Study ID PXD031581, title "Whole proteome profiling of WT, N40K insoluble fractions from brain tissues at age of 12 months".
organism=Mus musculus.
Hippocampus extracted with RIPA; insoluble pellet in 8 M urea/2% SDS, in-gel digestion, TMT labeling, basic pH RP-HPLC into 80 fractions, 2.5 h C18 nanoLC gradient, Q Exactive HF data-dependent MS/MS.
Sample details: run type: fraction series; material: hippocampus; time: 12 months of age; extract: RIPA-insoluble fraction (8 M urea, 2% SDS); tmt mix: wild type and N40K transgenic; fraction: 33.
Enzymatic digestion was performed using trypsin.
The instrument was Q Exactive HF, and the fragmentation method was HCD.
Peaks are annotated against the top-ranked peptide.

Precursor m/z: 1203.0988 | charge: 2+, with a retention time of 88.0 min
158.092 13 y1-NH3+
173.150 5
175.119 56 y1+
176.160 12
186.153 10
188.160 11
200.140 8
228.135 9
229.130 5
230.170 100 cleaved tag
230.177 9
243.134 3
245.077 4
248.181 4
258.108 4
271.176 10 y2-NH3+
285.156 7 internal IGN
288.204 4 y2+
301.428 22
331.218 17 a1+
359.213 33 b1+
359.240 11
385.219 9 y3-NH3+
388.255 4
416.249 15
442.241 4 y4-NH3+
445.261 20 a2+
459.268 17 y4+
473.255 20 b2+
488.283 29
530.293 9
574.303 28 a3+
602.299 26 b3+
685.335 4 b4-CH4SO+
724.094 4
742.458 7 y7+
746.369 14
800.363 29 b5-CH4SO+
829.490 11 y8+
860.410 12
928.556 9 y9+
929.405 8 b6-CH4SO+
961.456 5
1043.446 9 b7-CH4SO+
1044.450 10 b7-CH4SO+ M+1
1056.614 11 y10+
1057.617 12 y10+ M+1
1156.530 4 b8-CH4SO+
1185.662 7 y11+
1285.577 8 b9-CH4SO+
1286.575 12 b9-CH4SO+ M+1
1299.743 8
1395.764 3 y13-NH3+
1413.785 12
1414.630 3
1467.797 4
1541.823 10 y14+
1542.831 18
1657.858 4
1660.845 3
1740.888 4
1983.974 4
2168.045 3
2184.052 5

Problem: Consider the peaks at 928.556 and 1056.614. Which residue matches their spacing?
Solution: The spacing comes out at 128.058. That corresponds to glutamine (Q), residue mass 128.059.

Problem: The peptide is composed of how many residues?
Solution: Its length is 19 residues.

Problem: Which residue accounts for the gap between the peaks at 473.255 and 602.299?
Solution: Spacing 129.044 -> glutamate (E), residue mass 129.043.

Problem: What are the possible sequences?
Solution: (tmt)-ENEM(ox)DENLEQVSGIIGNLR
Probability correct: 99%

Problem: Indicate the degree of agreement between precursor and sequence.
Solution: Taking 1203.0944 as the calculated m/z, the error equals +3.6 ppm.

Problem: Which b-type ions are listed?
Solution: b1, b2 and b3.

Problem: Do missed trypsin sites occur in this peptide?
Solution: There are none.